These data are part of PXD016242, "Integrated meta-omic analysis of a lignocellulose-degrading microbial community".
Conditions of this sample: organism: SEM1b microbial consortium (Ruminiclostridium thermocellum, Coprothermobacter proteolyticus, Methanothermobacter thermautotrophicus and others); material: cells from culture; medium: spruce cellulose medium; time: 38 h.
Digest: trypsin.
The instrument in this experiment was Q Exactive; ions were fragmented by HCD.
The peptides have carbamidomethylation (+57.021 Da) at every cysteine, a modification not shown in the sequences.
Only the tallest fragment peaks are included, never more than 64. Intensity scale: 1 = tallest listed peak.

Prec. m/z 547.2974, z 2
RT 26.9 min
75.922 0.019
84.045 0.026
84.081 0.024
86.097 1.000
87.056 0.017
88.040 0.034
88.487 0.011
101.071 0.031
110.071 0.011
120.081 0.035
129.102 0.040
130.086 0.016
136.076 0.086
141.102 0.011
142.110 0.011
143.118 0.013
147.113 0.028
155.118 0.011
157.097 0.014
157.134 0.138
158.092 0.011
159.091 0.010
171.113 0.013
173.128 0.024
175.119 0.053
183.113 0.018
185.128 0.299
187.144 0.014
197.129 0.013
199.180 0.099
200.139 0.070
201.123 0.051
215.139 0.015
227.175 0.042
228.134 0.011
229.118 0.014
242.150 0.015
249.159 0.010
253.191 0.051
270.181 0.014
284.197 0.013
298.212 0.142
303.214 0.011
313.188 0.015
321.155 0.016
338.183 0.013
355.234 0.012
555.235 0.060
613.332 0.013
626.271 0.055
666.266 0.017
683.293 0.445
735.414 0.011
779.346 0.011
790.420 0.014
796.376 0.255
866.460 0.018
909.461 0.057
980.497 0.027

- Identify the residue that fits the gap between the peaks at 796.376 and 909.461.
  The gap amounts to 113.085; the matching residue is leucine or isoleucine (L/I) at residue mass 113.084.

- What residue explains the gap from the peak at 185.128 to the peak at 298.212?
  Measured gap 113.084 versus residue mass 113.084: a match to leucine or isoleucine (L/I).

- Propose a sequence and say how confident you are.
  LAILGAGCYR
Posterior probability: 0.99
Other contenders: -

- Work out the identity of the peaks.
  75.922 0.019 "n/a"
84.045 0.026 "n/a"
84.081 0.024 "n/a"
86.097 1.000 "immonium L/I"
87.056 0.017 "n/a"
88.040 0.034 "n/a"
88.487 0.011 "n/a"
101.071 0.031 "n/a"
110.071 0.011 "n/a"
120.081 0.035 "n/a"
129.102 0.040 "n/a"
130.086 0.016 "n/a"
136.076 0.086 "immonium Y"
141.102 0.011 "n/a"
142.110 0.011 "n/a"
143.118 0.013 "LG-CO internal"
147.113 0.028 "n/a"
155.118 0.011 "n/a"
157.097 0.014 "n/a"
157.134 0.138 "a2"
158.092 0.011 "y1-NH3"
159.091 0.010 "n/a"
171.113 0.013 "LG internal"
173.128 0.024 "n/a"
175.119 0.053 "y1"
183.113 0.018 "n/a"
185.128 0.299 "b2"
187.144 0.014 "n/a"
197.129 0.013 "n/a"
199.180 0.099 "IL-CO internal"
200.139 0.070 "n/a"
201.123 0.051 "n/a"
215.139 0.015 "n/a"
227.175 0.042 "IL internal"
228.134 0.011 "n/a"
229.118 0.014 "n/a"
242.150 0.015 "LGA internal"
249.159 0.010 "n/a"
253.191 0.051 "n/a"
270.181 0.014 "n/a"
284.197 0.013 "ILG internal"
298.212 0.142 "b3"
303.214 0.011 "n/a"
313.188 0.015 "n/a"
321.155 0.016 "y2-NH3"
338.183 0.013 "y2"
355.234 0.012 "AILG internal"
555.235 0.060 "y4"
613.332 0.013 "n/a"
626.271 0.055 "y5"
666.266 0.017 "y6-NH3"
683.293 0.445 "y6"
735.414 0.011 "n/a"
779.346 0.011 "y7-NH3"
790.420 0.014 "n/a"
796.376 0.255 "y7"
866.460 0.018 "n/a"
909.461 0.057 "y8"
980.497 0.027 "y9"